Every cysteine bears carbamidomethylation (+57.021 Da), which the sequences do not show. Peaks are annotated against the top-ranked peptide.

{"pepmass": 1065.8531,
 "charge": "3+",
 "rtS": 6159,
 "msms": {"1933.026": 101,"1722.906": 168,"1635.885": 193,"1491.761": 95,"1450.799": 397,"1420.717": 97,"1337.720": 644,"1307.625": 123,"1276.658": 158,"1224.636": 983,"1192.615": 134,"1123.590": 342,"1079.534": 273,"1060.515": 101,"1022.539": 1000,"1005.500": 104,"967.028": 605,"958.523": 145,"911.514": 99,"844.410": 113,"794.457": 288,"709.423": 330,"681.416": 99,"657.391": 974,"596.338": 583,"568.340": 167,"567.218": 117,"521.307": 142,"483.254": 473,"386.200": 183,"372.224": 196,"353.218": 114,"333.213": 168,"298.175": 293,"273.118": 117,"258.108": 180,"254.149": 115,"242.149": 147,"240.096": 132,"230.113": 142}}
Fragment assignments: 1079.534 = y10, 258.108 = b2, 521.307 = y4, 230.113 = a2, 1192.615 = y11, 240.096 = b2-18, 1420.717 = y13, 1491.761 = y14
Proposed peptide: QEWTGVFDKLSFEHALDIGGDLTDNFIK - 0.90
Modified residues: none; Calculated mass: 3194.5560 Da; Precursor mass error: -5.8 ppm; Bonds covered: 6 of 27; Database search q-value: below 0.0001; Taxon: Nitrospira moscoviensis; Neutral mass: 3194.537 Da

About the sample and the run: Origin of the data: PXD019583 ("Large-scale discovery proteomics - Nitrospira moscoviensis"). Source organism: Nitrospira moscoviensis. Conditions of this sample: run type: fraction series; strain: M-1; genome: NZ_CP011801.1; material: cells; medium: NOB mineral salts medium with nitrite; setting: membrane bioreactor, steady state; extract: soluble protein fraction, high pH reversed-phase fractionated; fraction: high pH fraction 8. Peptides were produced with trypsin as the protease. What were the spectra measured on? Q Exactive.